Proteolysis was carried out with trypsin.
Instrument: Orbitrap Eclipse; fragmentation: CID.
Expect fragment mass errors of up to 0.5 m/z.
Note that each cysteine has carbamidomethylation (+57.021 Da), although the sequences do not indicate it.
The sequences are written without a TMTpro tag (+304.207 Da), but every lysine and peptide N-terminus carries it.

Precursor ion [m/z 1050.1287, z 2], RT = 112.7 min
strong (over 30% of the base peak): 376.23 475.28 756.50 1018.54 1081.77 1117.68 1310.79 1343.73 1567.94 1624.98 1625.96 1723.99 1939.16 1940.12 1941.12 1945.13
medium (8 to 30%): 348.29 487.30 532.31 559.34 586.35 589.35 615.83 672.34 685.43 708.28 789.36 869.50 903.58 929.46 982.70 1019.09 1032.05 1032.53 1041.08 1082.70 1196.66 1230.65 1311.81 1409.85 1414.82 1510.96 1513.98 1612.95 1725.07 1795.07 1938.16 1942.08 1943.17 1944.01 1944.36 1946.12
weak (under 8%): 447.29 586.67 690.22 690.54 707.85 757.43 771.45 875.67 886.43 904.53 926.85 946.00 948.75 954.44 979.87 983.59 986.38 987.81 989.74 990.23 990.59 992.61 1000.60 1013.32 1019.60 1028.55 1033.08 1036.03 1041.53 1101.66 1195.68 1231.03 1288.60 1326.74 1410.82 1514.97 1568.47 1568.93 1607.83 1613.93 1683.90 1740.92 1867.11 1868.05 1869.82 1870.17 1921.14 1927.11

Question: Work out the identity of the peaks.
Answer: 487.30 is y5, 586.35 is y6, 685.43 is y7, 756.50 is y8, 869.50 is y9, 982.70 is y10, 1081.77 is y11, 1196.66 is y12, 1310.79 is y13, 1409.85 is y14, 1510.96 is y15, 1567.94 is y16, 1624.98 is y17, 1723.99 is y18, 376.23 is b1, 475.28 is b2, 532.31 is b3, 589.35 is b4, 690.54 is b5, 789.36 is b6, 903.58 is b7, 1018.54 is b8, 1117.68 is b9, 1230.65 is b10, 1343.73 is b11, 1414.82 is b12, 1513.98 is b13, 1612.95 is b14, 1683.90 is b15, 1740.92 is b16, 1607.83 is y17-NH3, 672.34 is b5-H2O, 771.45 is b6-H2O, 886.43 is b7-NH3, 1000.60 is b8-H2O, 1326.74 is b11-NH3, 1795.07 is b17-NH3, 348.29 is a1, 447.29 is a2, 875.67 is a7, 990.59 is a8, 1041.08 is parent-H2O++, 757.43 is y8 M+1, 904.53 is b7 M+1, 983.59 is y10 M+1, 1082.70 is y11 M+1, 1311.81 is y13 M+1, 1410.82 is y14 M+1, 1514.97 is b13 M+1, 1613.93 is b14 M+1, 1625.96 is y17 M+1, 1725.07 is y18 M+1

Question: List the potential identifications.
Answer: AVGGTVNDVLIAVVAGALR
P(correct): 0.99
Competing matches: none in contention

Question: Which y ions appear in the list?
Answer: y5, y6, y7, y8, y9, y10, y11, y12, y13, y14, y15, y16, y17 and y18.

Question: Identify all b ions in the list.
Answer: b1, b2, b3, b4, b5, b6, b7, b8, b9, b10, b11, b12, b13, b14, b15 and b16.